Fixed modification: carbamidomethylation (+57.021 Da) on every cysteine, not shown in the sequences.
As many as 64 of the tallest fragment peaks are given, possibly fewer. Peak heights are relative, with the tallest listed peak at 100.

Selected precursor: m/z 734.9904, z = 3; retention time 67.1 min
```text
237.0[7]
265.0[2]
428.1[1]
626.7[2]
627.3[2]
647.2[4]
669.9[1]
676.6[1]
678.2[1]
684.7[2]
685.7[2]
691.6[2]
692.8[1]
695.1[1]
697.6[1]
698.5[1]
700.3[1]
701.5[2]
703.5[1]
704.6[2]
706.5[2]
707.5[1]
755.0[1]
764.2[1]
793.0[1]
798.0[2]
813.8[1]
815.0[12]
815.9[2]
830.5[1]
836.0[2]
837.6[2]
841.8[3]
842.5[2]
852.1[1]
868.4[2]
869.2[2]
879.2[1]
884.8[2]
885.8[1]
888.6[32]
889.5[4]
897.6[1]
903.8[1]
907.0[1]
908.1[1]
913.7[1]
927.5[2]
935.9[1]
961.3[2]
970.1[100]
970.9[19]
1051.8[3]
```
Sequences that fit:
  TYYFCTDTGKEMELWMK | 99%
Mods: only the fixed ones
Elemental formula: C99H143N21O30S3
Explained intensity: 68%
Cleavages seen: 6 of 16
Order not shown by the fragments: C5-T6, D7-M12, E13-K17
Ions assigned:
- a2, 237.0
- b2, 265.0
- y15(3+), 647.2
- y11(2+), 684.7
- y16(3+), 701.5
- y5, 706.5
- y5+i, 707.5
- y13(2+), 815.0
- y14(2+), 888.6
- y15(2+), 970.1
- y16(2+), 1051.8

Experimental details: Species in the dataset: Mus musculus and Rattus norvegicus. Sample conditions: material: brain membrane fraction; treatment: affinity purification with anti-NRX1A; method: Orbitrap Elite, CID top10. For digestion, trypsin was used. Peptides were fragmented with CID. Expect fragment mass errors of up to 0.5 m/z.